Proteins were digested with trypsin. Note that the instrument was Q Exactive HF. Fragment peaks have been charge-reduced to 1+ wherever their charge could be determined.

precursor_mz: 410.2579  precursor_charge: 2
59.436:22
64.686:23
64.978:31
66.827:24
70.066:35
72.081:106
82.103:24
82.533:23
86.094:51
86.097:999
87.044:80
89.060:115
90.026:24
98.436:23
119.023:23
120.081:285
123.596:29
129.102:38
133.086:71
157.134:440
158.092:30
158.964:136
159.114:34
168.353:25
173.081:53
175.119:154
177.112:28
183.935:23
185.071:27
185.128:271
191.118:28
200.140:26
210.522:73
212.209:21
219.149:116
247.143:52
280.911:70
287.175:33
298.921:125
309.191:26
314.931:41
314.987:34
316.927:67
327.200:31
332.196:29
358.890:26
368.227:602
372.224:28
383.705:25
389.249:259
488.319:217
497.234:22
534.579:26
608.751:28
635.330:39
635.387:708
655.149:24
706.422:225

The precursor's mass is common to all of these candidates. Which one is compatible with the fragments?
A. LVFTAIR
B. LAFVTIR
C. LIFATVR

The answer is B. Match counts for b and y ions: 2 for A, 7 for B and 2 for C.

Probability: 99%
Identified fragments: immonium L/I at 86.097; y5 at 635.387; a2 at 157.134; immonium F at 120.081; b2 at 185.128; y3 at 389.249; y6 at 706.422; y4 at 488.319; y1 at 175.119; internal FV-CO at 219.149; immonium V at 72.081; internal FV at 247.143; y1-NH3 at 158.092; b3 at 332.196; y3-NH3 at 372.224; y5-H2O²⁺ at 309.191